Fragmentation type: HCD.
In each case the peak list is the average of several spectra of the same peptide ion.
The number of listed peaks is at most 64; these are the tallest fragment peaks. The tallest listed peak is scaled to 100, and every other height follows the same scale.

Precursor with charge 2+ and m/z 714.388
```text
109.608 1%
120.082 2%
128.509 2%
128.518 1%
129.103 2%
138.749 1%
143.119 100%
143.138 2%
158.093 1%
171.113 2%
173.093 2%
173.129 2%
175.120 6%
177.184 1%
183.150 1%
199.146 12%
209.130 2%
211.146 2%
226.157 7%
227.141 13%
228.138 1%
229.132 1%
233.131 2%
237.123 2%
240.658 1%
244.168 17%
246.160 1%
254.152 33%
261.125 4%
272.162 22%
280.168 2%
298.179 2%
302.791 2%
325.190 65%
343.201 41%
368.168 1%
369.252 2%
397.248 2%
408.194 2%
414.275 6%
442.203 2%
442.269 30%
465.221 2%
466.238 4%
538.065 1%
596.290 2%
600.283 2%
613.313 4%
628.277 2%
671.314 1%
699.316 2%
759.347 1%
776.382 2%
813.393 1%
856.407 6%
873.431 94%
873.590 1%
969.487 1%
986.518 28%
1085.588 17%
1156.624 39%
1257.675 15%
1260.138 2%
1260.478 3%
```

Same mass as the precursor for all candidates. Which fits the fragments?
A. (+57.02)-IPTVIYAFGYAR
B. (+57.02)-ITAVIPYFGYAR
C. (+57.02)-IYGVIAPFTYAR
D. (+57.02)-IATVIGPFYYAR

The peptide is (+57.02)-ITAVIPYFGYAR (B). Matches among the b and y ions: 6 for A, 13 for B, 4 for C and 9 for D.

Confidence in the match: near certain
What each peak is:
120.082: imm F
143.119: a1
158.093: y1-NH3
171.113: b1
173.093: TA internal
175.120: y1
183.150: IP-CO internal
211.146: IP internal
229.132: y2-NH3
233.131: PY-CO internal
244.168: a2
246.160: y2
254.152: b2-H2O
261.125: PY internal
272.162: b2
325.190: b3-H2O
343.201: b3
368.168: YFG internal
408.194: PYF internal
414.275: a4
442.269: b4
465.221: PYFG internal
596.290: y5-NH3
613.313: y5
628.277: PYFGY internal
699.316: PYFGYA internal
759.347: y6-NH3
776.382: y6
856.407: y7-NH3
873.431: y7
969.487: y8-NH3
986.518: y8
1085.588: y9
1156.624: y10
1257.675: y11